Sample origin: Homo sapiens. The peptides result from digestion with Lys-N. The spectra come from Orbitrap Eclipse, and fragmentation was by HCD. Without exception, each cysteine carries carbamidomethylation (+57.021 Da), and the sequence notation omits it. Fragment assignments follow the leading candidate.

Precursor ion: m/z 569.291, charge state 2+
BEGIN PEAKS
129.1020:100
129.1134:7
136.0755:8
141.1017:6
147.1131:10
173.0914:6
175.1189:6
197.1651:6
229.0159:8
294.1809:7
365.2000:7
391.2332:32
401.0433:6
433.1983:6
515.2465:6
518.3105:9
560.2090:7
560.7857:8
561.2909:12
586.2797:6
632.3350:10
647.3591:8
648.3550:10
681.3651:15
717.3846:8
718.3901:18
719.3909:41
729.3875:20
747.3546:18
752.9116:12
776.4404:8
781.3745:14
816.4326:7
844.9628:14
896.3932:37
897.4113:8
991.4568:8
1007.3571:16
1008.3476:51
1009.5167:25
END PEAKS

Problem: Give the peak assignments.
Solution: 147.1131 [y1+]; 294.1809 [y2+]; 391.2332 [y3+]; 781.3745 [y7+]; 896.3932 [y8+]; 747.3546 [b7+]; 991.4568 [b9+]; 129.1020 [y1-H2O+]; 560.7857 [precursor-NH3++]; 561.2909 [precursor-NH3++ M+1]

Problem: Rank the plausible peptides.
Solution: KLDSSSEPFK
Assignment confidence: 99%

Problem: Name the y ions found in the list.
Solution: y1, y2, y3, y7 and y8.

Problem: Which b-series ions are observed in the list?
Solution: b7 and b9.